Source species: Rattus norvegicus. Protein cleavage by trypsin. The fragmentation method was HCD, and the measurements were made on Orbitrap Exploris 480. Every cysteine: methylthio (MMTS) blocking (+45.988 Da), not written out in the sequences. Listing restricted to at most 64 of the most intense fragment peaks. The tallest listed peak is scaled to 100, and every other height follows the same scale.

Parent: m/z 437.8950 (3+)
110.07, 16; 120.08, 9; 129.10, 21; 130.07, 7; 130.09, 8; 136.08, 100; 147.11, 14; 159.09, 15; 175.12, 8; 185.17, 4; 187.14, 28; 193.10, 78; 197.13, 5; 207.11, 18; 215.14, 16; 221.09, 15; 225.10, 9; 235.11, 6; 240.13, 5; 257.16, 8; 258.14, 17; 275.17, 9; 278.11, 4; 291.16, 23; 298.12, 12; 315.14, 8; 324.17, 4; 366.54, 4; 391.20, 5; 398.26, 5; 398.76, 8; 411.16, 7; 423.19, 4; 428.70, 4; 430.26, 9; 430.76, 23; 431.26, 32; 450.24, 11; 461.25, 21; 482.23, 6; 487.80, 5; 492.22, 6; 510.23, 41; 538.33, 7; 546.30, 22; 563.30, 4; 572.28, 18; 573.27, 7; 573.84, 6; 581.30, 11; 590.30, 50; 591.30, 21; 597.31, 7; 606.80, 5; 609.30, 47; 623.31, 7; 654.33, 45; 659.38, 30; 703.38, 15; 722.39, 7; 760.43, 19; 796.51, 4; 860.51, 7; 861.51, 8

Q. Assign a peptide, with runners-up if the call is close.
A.
- VSHGEVLEWQK (0.99)

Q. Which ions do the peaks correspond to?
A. 147.11 is y1, 275.17 is y2, 461.25 is y3, 703.38 is y5, 606.80 is y10^2+, 324.17 is b3, 510.23 is b5, 609.30 is b6, 722.39 is b7, 129.10 is y1-18, 130.09 is y1-17, 257.16 is y2-18, 258.14 is y2-17, 572.28 is y4-18, 573.27 is y4-17, 492.22 is b5-18, 482.23 is a5, 581.30 is a6, 411.16 is int(SHGE), 110.07 is imm(H), 159.09 is imm(W)

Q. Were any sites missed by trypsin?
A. The peptide contains none.

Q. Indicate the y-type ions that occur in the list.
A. y1, y2, y3, y5 and y10.